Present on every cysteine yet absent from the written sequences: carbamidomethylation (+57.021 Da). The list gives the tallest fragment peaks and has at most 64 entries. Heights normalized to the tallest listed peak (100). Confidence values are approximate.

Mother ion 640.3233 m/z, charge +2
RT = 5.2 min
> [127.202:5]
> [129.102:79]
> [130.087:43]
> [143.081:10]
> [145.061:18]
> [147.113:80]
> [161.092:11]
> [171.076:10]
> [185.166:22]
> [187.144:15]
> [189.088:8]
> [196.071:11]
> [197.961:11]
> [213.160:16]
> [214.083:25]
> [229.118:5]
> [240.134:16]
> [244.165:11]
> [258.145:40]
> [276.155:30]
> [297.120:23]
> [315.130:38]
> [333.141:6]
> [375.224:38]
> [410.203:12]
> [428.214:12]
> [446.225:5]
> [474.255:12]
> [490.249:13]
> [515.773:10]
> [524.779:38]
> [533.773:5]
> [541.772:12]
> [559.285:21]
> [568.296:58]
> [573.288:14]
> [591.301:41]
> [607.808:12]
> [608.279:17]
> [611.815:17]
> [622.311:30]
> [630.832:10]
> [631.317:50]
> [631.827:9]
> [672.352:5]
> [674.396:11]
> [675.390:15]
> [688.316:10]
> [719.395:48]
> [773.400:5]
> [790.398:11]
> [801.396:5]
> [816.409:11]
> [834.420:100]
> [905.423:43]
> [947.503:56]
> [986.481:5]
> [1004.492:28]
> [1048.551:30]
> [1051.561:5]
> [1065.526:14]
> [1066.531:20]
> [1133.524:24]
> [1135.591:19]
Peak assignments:
mz,ion
147.113,y1
276.155,y2
375.224,y3
490.249,y4
591.301,y5
719.395,y6
834.420,y7
947.503,y8
474.255,y8 2+
1048.551,y9
524.779,y9 2+
1135.591,y10
568.296,y10 2+
611.815,y11 2+
145.061,b2
333.141,b4
446.225,b5
790.398,b8
905.423,b9
1004.492,b10
1133.524,b11
129.102,y1-H2O
130.087,y1-NH3
258.145,y2-H2O
573.288,y5-H2O
816.409,y7-H2O
515.773,y9-H2O 2+
559.285,y10-H2O 2+
214.083,b3-H2O
315.130,b4-H2O
428.214,b5-H2O
986.481,b10-H2O
631.317,p-H2O 2+
161.092,internal ST-CO
171.076,internal ST-H2O
189.088,internal ST
229.118,internal LD
Proposed sequence: GSSTLDKTDVEK [0.99]
Monoisotopic mass: 1278.6303 Da | Error: +1.3 ppm | Matched intensity: 77% | Peptide ends: one end was not made by the enzyme | Order not shown by the fragments: none

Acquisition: Enzyme: trypsin. The experiment used HCD for fragmentation.